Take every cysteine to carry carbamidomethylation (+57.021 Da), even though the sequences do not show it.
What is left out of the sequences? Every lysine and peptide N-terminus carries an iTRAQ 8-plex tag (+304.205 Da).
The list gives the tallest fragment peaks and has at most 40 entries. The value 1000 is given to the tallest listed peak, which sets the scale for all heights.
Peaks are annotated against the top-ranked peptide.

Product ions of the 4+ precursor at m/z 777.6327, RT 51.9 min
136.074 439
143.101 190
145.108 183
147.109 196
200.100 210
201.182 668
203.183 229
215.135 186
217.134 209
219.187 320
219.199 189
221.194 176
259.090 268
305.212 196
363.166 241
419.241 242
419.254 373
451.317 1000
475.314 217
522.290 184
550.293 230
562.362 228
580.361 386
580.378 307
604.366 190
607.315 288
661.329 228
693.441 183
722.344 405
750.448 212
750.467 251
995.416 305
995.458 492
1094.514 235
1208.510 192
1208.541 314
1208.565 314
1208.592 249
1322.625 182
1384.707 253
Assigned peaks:
* 451.317 = y(1)
* 580.361 = y(2)
* 693.441 = y(3)
* 750.467 = y(4)
* 419.254 = b(1)
* 550.293 = b(2)
* 607.315 = b(3)
* 722.344 = b(4)
* 995.458 = b(7)
* 1094.514 = b(8)
* 1208.541 = b(9)
* 363.166 = internal YAQ
* 136.074 = immonium Y
* 305.212 = cleaved tag
Hits:
#1 NMGN(deam)TGDVNLYAQMIDDAEGLEK	near certain
Modifications: deamidation on N4; Formula: C117[13C]14H211N33[15N]2O47S2; Monoisotopic mass: 3106.5048 Da; Explained intensity: 44%; Order taken from the database: T5-D7, L10-E19

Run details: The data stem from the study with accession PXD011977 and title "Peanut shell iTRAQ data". The specimen is from Arachis hypogaea. Conditions of this sample: run type: fraction series; material: shell; extract: high-pH reversed-phase peptide fraction; itraq channels: mixed treatment conditions. Enzyme: trypsin. Instrument: TripleTOF 5600.